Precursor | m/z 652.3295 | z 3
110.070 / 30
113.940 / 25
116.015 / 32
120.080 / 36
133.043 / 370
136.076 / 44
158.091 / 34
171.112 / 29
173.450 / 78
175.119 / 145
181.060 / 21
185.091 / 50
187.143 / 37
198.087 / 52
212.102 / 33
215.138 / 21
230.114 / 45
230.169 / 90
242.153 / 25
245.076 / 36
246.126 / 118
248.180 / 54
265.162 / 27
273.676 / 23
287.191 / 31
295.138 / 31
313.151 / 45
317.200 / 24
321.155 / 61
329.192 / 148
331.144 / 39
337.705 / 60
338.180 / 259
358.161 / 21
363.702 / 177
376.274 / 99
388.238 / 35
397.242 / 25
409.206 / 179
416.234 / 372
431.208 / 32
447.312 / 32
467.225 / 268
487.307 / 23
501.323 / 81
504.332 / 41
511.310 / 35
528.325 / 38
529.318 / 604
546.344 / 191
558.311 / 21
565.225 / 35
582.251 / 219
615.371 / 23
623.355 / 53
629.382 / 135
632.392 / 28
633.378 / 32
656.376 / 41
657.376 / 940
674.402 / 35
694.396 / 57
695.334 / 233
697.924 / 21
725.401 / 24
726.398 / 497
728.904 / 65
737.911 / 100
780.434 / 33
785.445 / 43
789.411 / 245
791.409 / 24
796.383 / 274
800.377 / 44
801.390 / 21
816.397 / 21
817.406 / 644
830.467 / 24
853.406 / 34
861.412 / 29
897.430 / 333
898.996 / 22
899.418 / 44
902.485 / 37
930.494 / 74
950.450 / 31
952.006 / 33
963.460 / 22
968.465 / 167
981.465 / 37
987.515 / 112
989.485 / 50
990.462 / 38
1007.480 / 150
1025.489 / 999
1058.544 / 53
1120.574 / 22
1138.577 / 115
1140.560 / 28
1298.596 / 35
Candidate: [+229.1629]-GELQC[+57.0215]IGATTLDEYR - 50% or [+229.1629]-GELQC[+57.0215]IGATTIDEYR - 50%
Mass alone cannot separate the I and L versions.
Measured neutral mass: 1953.967 Da
Fragment annotation (first sequence):
m/z 133.043: C(cam) immonium
m/z 136.076: Y immonium
m/z 158.091: y1-17
m/z 171.112: int IG
m/z 175.119: y1
m/z 187.143: int TL-28
m/z 212.102: int GAT-18
m/z 215.138: int TL
m/z 230.114: int GAT
m/z 230.169: whole tag
m/z 245.076: int DE
m/z 287.191: b1
m/z 321.155: y2-17
m/z 331.144: int C[+57.0215]IG
m/z 338.180: y2
m/z 358.161: int LDE
m/z 388.238: a2
m/z 416.234: b2
m/z 467.225: y3
m/z 501.323: a3
m/z 511.310: b3-18
m/z 529.318: b3
m/z 565.225: y4-17
m/z 582.251: y4
m/z 629.382: a4
m/z 657.376: b4
m/z 695.334: y5
m/z 789.411: a5
m/z 796.383: y6
m/z 800.377: b5-17
m/z 817.406: b5
m/z 897.430: y7
m/z 930.494: b6
m/z 950.450: y8-18
m/z 968.465: y8
m/z 987.515: b7
m/z 1007.480: y9-18
m/z 1025.489: y9
m/z 1058.544: b8
m/z 1138.577: y10
m/z 1298.596: y11

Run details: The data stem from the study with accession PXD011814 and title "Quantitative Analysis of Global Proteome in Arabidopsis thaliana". This one is from Arabidopsis thaliana. The sample: material: seedling. Protease: trypsin. Acquisition details: instrument Q Exactive, fragmentation HCD.